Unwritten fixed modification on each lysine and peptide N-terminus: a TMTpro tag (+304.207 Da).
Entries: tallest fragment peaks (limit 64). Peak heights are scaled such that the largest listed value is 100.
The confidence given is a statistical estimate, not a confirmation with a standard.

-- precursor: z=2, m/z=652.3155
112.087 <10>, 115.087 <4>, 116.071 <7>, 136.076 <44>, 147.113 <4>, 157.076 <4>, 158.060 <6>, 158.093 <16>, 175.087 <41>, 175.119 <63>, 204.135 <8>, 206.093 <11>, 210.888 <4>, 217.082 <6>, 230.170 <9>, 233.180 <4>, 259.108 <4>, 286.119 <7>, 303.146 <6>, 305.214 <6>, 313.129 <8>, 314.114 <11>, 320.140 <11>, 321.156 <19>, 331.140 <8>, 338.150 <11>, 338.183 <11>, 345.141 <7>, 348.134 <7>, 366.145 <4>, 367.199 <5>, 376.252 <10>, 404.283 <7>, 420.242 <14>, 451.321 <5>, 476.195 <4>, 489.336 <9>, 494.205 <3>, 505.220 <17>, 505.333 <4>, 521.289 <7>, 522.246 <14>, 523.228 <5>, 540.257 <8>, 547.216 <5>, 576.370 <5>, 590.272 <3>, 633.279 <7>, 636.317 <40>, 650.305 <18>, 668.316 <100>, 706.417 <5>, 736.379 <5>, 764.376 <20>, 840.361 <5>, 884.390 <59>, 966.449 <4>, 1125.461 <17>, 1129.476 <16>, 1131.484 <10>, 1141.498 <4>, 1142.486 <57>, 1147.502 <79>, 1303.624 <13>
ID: DTDQW(+15.99)YR (0.90)
PTMs: oxidation on W5
Precursor mass error: -0.1 ppm
Matched intensity: 56%
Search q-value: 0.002
From protein: Titin (TTN, Q8WZ42)
Location: 30311-30317
Neutral mass: 1302.616 Da
Assignments: y1 +R = 175.119, y2 +Y = 338.183, y3 +W(+15.99) = 540.257, y4 +Q = 668.316, y6 +TD = 884.390, b1 +D = 420.242, b2 +T = 521.289, b3 +D = 636.317, b4 +Q = 764.376, b5 +W(+15.99) = 966.449, y1-17 = 158.093, y2-17 = 321.156, y3-18 = 522.246, y3-17 = 523.228, y4-18 = 650.305, a4 = 736.379, p = 1303.624, int TD = 217.082, int QW(+15.99)-28 = 303.146, int QW(+15.99) = 331.140, int W(+15.99)Y-28 = 338.150, int TDQ = 345.141, int W(+15.99)Y = 366.145, int QW(+15.99)Y = 494.205, int TDQW(+15.99) = 547.216, Imm-R-17 = 112.087, Imm-Y = 136.076, intact tag = 305.214

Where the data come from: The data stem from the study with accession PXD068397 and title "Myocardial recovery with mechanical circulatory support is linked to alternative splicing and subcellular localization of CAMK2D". Material from Homo sapiens was analysed. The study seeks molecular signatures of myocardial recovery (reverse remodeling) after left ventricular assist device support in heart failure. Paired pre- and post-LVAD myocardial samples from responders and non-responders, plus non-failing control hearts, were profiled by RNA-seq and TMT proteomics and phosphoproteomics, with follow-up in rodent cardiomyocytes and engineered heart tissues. Enzymatic digestion was performed using trypsin. The experiment used Q Exactive HF-X as its mass spectrometer. Fragments with a clear isotope pattern were recalculated as singly charged ions.